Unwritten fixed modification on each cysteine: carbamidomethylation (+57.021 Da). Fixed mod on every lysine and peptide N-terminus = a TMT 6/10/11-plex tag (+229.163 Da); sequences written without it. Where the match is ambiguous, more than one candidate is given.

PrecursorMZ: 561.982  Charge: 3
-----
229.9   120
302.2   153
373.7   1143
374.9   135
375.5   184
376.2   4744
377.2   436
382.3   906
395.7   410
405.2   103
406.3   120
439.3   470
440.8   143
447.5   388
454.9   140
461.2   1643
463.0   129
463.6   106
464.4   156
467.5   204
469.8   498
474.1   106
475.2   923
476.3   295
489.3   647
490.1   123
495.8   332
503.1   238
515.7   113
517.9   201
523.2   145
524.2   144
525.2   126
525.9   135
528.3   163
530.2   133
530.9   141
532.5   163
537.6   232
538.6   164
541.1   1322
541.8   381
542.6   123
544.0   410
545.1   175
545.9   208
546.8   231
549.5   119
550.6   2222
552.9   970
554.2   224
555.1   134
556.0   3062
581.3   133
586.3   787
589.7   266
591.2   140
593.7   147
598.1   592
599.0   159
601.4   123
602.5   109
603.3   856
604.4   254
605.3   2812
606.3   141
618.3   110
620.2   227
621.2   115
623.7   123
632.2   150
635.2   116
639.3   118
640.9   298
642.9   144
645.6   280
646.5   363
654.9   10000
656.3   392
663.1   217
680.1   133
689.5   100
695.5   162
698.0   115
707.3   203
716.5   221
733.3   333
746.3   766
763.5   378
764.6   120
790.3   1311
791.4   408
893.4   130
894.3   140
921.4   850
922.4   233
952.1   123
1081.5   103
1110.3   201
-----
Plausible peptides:
1. YLNLGMCNLK 60%
2. YLNLGMCNIK 40%
Mass alone cannot separate the I and L versions.
Observed mass: 1682.924 Da
Peaks accounted for for the leading candidate:
y1+	376.2
y2+	489.3
y3+	603.3
y4++	382.3
b3+	620.2
b4+	733.3
b5+	790.3
b5++	395.7
b6+	921.4
b6++	461.2
b7++	541.1
b9++	654.9
y3-NH3+	586.3
y4-NH3+	746.3
p-H2O+++	556.0
y1+ isotope	377.2
y2+ isotope	490.1
y3+ isotope	604.4
b3+ isotope	621.2
b5+ isotope	791.4
b6+ isotope	922.4

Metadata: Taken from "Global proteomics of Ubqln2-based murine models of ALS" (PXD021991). The study's record names Homo sapiens and Mus musculus. Conditions of this sample: material: hippocampus; tmt channels: Ubqln2 knockout and wild type littermates mixed; method: TMT10-plex SPS-MS3, Orbitrap Fusion; fraction: 10. Protein digestion was performed with trypsin. Ions fragmented via CID. Fragment tolerance: 0.5 m/z.